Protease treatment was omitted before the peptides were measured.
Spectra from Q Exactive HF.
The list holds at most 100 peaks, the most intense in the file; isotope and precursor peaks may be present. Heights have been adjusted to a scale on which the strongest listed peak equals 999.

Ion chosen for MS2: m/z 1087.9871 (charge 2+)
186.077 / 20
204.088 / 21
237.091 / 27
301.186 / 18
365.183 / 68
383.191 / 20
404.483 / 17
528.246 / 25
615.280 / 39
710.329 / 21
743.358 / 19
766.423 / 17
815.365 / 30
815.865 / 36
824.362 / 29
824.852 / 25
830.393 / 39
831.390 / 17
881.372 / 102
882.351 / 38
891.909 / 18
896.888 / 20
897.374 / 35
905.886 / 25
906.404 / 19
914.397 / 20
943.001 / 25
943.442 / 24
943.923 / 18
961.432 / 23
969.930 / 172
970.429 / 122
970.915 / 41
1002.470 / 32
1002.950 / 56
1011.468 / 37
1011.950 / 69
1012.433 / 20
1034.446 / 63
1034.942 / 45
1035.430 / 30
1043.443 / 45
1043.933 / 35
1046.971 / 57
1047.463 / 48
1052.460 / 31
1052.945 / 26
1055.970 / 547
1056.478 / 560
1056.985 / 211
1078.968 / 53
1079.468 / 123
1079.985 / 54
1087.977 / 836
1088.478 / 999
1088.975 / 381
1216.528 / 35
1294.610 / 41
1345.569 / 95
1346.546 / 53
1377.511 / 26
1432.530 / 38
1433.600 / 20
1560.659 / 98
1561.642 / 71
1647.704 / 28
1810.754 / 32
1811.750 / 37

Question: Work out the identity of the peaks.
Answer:
  237.091 y2
  301.186 y3-CH4SO
  365.183 y3
  528.246 y4
  615.280 y5
  743.358 y6
  815.365 b15-H2O++
  815.865 b15-NH3++
  824.362 b15++
  824.852 b15++ iso1
  830.393 y7
  831.390 y7 iso1
  881.372 b8
  896.888 b16-H2O++
  897.374 b16-NH3++
  905.886 b16++
  961.432 b17-NH3++
  969.930 b17++
  970.429 b17++ iso1
  970.915 b17++ iso2
  1034.446 b18-H2O++
  1034.942 b18-H2O++ iso1
  1035.430 y18-H2O++
  1043.443 b18++
  1043.933 b18++ iso1
  1052.460 b10-NH3
  1055.970 precursor-CH4SO++
  1056.478 precursor-CH4SO++ iso1
  1056.985 precursor-CH4SO++ iso2
  1078.968 precursor-H2O++
  1079.468 precursor-NH3++
  1079.985 precursor-NH3++ iso1
  1087.977 precursor++
  1088.478 precursor++ iso1
  1088.975 precursor++ iso2
  1216.528 b11
  1294.610 y11
  1345.569 b12
  1560.659 b14
  1561.642 b14 iso1
  1647.704 b15
  1810.754 b16
  1811.750 b16 iso1

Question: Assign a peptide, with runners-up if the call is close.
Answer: STSYNRGDSTFESKSYKM(+15.99)A
P(correct): 0.99

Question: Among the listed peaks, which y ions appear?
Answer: y2, y3, y4, y5, y6, y7 and y11.

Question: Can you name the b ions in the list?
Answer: b8, b11, b12, b14, b15, b16, b17 and b18.

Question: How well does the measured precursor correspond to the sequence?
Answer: Calculation gives m/z 1087.9866, hence an error of +0.5 ppm.